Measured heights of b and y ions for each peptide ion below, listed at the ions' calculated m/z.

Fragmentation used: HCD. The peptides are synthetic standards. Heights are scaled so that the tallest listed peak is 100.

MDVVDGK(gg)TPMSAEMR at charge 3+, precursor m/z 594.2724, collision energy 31
175.1190 8 y1
247.0747 57 b2
306.1594 12 y2
346.1431 29 b3
411.1859 27 y7++
430.2025 2 b7++
435.2020 6 y3
445.2115 4 b4
461.7097 3 y8++
506.2391 9 y4
593.2712 38 y5
611.2894 6 y10++
668.8029 7 y11++
718.3370 12 y12++
724.3116 15 y6
767.8713 4 y13++
821.3644 100 y7
825.3847 4 y14++
859.3978 2 b7
922.4121 36 y8
960.4455 2 b8
1221.5714 4 y10
1336.5984 5 y11

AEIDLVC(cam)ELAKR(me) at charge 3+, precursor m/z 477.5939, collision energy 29
189.1346 11 y1
201.0870 61 b2
314.1711 2 b3
317.2296 2 y2
388.2667 11 y3
395.7156 31 y6++
429.1980 1 b4
445.2498 47 y7++
501.3507 11 y4
501.7919 42 y8++
559.3054 100 y9++
615.8474 92 y10++
630.3933 21 y5
680.3687 8 y11++
790.4240 75 y6
889.4924 27 y7
1002.5765 7 y8
1117.6034 5 y9

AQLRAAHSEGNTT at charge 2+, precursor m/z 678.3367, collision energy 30
200.1030 11 b2
221.1132 10 y2
374.7143 13 b7++
418.2303 15 b8++
469.2881 6 b4
482.7516 29 b9++
511.2623 21 b10++
521.2202 5 y5
540.3253 8 b5
568.2838 100 b11++
578.7889 5 y11++
608.2522 6 y6
611.3624 31 b6
618.8076 65 b12++
642.8182 6 y12++
745.3111 11 y7
748.4213 55 b7
835.4533 18 b8
964.4959 17 b9
1021.5174 10 b10
1135.5603 9 b11

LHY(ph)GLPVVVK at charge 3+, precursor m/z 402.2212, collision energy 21
147.1128 6 y1
246.1812 5 y2
251.1503 3 b2
271.1891 100 y5++
276.1043 2 b4++
332.6464 4 b5++
345.2496 21 y3
381.1727 11 b6++
444.3181 15 y4
494.1799 3 b3
541.3708 44 y5
551.2014 28 b4
664.2855 56 b5
860.4066 2 b7

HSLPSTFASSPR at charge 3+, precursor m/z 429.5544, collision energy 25
175.1190 5 y1
218.1212 1 b4++
223.6215 2 y4++
225.0982 9 b2
259.1401 2 y5++
272.1717 6 y2
332.6743 5 y6++
338.1823 23 b3
359.2037 15 y3
385.6952 2 b7++
421.2138 1 b8++
446.2358 87 y4
517.2729 100 y5
522.2671 7 b5
623.3148 34 b6
664.3413 26 y6
765.3890 2 y7
770.3832 10 b7

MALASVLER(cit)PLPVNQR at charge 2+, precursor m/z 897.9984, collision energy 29
175.1190 5 y1
203.0849 9 b2
303.1775 1 y2
316.1689 15 b3
387.2061 6 b4
417.2205 8 y3
474.2381 4 b5
573.3065 10 b6
613.3416 43 y5
686.3906 6 b7
815.4332 5 b8
823.4785 100 y7
972.5182 1 b9
980.5636 13 y8
1109.6062 15 y9
1222.6903 17 y10
1321.7587 3 y11
1408.7906 7 y12
1479.8278 1 y13

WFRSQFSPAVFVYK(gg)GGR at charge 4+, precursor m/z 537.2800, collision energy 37
175.1190 10 y1
232.1404 3 y2
266.1535 2 y4++
289.1619 46 y3
347.6852 8 y5++
353.1770 2 b5++
397.2194 3 y6++
470.2272 5 b7++
490.2561 2 b3
518.7536 9 b8++
531.2997 44 y4
554.2722 9 b9++
577.2881 3 b4
603.8063 3 b10++
677.3406 10 b11++
694.3631 100 y5
705.3467 9 b5
793.4315 44 y6
852.4152 7 b6
939.4471 16 b7
940.4999 39 y7
1039.5684 11 y8
1107.5370 13 b9
1110.6055 5 y9
1206.6055 7 b10
1353.6738 2 b11

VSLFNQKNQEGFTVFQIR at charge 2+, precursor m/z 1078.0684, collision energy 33
175.1190 40 y1
187.1077 15 b2
288.2030 17 y2
300.1918 13 b3
416.2616 22 y3
447.2602 7 b4
561.3031 9 b5
563.3300 45 y4
662.3984 26 y5
689.3617 9 b6
733.8912 17 y12++
763.4461 37 y6
817.4567 6 b7
854.9419 7 y14++
910.5145 16 y7
928.4761 15 y15++
931.4996 10 b8
967.5359 87 y8
1059.5582 6 b9
1096.5786 43 y9
1224.6372 56 y10
1338.6801 100 y11
1466.7750 44 y12
1594.8336 15 y13
1708.8766 21 y14

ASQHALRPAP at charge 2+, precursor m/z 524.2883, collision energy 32
116.0706 22 y1
159.0764 8 b2
187.1077 4 y2
284.1605 20 y3
287.1350 2 b3
381.2245 86 y7++
382.7117 12 b7++
424.1939 23 b4
431.2381 14 b8++
440.2616 23 y4
445.2538 14 y8++
466.7567 41 b9++
488.7698 34 y9++
495.2310 23 b5
553.3456 50 y5
608.3151 8 b6
624.3828 100 y6
761.4417 79 y7
764.4162 25 b7
889.5002 6 y8
932.5061 7 b9

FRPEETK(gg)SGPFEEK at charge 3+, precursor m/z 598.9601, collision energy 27
147.1128 7 y1
276.1554 15 y2
304.1768 19 b2
325.1632 6 y5++
330.1610 3 b5++
353.6740 2 y6++
380.6848 2 b6++
397.1900 2 y7++
401.2296 1 b3
405.1980 5 y3
501.7538 18 b7++
518.2589 12 y8++
530.2722 10 b4
545.2698 13 b8++
552.2664 3 y4
568.7828 10 y9++
573.7805 6 b9++
633.3041 1 y10++
649.3192 22 y5
659.3148 27 b5
695.8411 4 b11++
706.3406 50 y6
746.3517 14 y12++
760.3624 35 b6
793.3727 100 y7
824.8837 7 b13++
1002.5003 3 b7
1035.5105 5 y8
1089.5323 2 b8
1136.5582 1 y9
1146.5538 2 b9